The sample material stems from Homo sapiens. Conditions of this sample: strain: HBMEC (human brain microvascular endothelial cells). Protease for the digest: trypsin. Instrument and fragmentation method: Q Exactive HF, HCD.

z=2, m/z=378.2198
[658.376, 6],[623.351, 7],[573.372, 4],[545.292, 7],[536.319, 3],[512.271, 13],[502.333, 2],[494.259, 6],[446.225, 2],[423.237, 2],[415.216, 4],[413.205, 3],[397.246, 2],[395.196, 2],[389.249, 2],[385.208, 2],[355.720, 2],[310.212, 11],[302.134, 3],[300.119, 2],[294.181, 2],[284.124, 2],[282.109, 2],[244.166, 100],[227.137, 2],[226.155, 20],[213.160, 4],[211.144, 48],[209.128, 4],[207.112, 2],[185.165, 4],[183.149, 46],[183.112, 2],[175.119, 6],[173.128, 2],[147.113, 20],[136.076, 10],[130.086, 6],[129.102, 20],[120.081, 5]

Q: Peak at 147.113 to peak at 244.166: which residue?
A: With a residue mass of 97.053, proline (P) matches the gap of 97.053.

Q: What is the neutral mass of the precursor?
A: Take the m/z, subtract 1.00728, multiply what remains by 2, and you get 754.425 Da.

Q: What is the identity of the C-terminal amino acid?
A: Lysine, symbol K.

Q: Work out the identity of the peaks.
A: [(129.102, "y1-H2O"), (130.086, "y1-NH3"), (147.113, "y1"), (183.149, "a2"), (185.165, "LV-CO internal"), (211.144, "b2"), (213.160, "LV internal"), (226.155, "y2-H2O"), (227.137, "y2-NH3"), (244.166, "y2"), (282.109, "SDP-H2O internal"), (284.124, "VSD-H2O internal"), (300.119, "SDP internal"), (302.134, "VSD internal"), (310.212, "b3"), (397.246, "b4"), (415.216, "LVSD internal"), (446.225, "y4"), (494.259, "b5-H2O"), (512.271, "b5"), (545.292, "y5"), (658.376, "y6")]

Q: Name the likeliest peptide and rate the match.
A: PLVSDPK [99%]

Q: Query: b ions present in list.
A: b2, b3, b4 and b5.

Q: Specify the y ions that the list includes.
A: y1, y2, y4, y5 and y6.